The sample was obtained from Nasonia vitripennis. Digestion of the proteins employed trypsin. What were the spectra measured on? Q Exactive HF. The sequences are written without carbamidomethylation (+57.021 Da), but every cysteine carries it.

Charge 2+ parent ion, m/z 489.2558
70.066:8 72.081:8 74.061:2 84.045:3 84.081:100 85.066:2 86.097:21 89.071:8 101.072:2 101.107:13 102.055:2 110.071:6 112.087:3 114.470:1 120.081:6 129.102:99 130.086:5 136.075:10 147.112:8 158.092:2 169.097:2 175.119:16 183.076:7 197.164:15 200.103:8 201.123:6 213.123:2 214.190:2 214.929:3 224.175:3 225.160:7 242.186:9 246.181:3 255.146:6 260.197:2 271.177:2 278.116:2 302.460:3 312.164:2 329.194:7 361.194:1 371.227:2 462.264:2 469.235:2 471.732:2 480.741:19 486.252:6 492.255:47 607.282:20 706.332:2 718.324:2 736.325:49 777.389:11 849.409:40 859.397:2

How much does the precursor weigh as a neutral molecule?
Evaluating 2 × (m/z − 1.00728) gives 976.497 Da.

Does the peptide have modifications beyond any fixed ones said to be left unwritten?
No, none.

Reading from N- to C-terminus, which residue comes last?
Arginine, written R.

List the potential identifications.
KLEDYGPR
Estimated probability: 99%
Other contenders: none found

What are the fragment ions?
70.07 → immonium P
84.05 → immonium E-18
84.08 → immonium K-17
86.10 → immonium L/I
101.11 → a1
102.06 → immonium E
112.09 → immonium R-17
136.08 → immonium Y
158.09 → y1-17
175.12 → y1
214.19 → a2
224.18 → b2-18
225.16 → b2-17
242.19 → b2
255.15 → y2-17
312.16 → y3-17
329.19 → y3
371.23 → b3
480.74 → precursor-17^2
486.25 → b4
492.26 → y4
607.28 → y5
706.33 → b6
736.33 → y6
849.41 → y7

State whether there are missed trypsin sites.
1, C-terminal to K1.

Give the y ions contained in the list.
y1, y3, y4, y5, y6 and y7.

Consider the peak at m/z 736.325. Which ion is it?
The annotation at m/z 736.325 is y6, which stands for the last 6 residues (EDYGPR), charge 1+.

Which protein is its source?
Major facilitator superfamily (MFS) profile domain-containing protein (100119649, A0A7M7G4Y1), residues 70 to 77.